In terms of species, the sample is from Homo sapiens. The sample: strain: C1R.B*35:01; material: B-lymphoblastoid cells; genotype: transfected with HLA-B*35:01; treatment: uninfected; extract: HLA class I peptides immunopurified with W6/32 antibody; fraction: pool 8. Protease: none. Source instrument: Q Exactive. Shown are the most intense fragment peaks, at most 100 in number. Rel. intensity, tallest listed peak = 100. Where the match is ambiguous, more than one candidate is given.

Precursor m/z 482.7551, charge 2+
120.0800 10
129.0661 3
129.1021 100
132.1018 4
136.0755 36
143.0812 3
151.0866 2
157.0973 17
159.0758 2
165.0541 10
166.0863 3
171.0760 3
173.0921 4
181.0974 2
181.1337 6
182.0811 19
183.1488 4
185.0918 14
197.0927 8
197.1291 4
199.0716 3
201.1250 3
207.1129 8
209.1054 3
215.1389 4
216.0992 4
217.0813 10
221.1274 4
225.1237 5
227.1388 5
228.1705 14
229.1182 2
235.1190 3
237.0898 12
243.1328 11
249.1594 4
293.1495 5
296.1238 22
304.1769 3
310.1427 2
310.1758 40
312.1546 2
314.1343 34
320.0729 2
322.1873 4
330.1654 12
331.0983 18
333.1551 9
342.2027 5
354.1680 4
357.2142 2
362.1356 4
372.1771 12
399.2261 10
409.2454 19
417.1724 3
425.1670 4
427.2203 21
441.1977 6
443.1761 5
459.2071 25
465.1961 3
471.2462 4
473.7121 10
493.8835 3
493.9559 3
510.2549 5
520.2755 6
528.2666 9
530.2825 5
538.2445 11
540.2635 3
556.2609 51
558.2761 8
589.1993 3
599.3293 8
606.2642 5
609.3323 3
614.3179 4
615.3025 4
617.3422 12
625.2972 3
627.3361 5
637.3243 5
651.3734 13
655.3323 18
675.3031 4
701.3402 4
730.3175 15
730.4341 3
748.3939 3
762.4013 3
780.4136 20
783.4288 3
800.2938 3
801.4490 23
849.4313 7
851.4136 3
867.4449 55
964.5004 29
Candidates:
* PSEIEVKY - 0.99
Modified residues: none
Molecular formula: C44H69N9O15
Mass error: +4.5 ppm
From protein: Anaphase-promoting complex subunit 7 (ANAPC7, Q9UJX3)
Organism: Homo sapiens
Measured neutral mass: 963.496 Da
Assignments: 182.0811 y1+, 310.1758 y2+, 409.2454 y3+, 651.3734 y5+, 780.4136 y6+, 867.4449 y7+, 185.0918 b2+, 314.1343 b3+, 427.2203 b4+, 556.2609 b5+, 655.3323 b6+, 783.4288 b7+, 293.1495 y2-NH3+, 520.2755 y4-H2O+, 762.4013 y6-H2O+, 849.4313 y7-H2O+, 296.1238 b3-H2O+, 637.3243 b6-H2O+, 157.0973 a2+, 399.2261 a4+, 528.2666 a5+, 627.3361 a6+, 964.5004 prec+, 199.0716 int(SE-H2O), 201.1250 int(EV-CO), 215.1389 int(EI-CO), 217.0813 int(SE), 225.1237 int(EI-H2O), 228.1705 int(VK), 229.1182 int(EV), 243.1328 int(EI), 312.1546 int(SEI-H2O), 330.1654 int(SEI), 342.2027 int(IEV), 354.1680 int(EIE-H2O), 357.2142 int(EVK), 372.1771 int(EIE), 459.2071 int(SEIE), 471.2462 int(EIEV), 136.0755 imm(Y)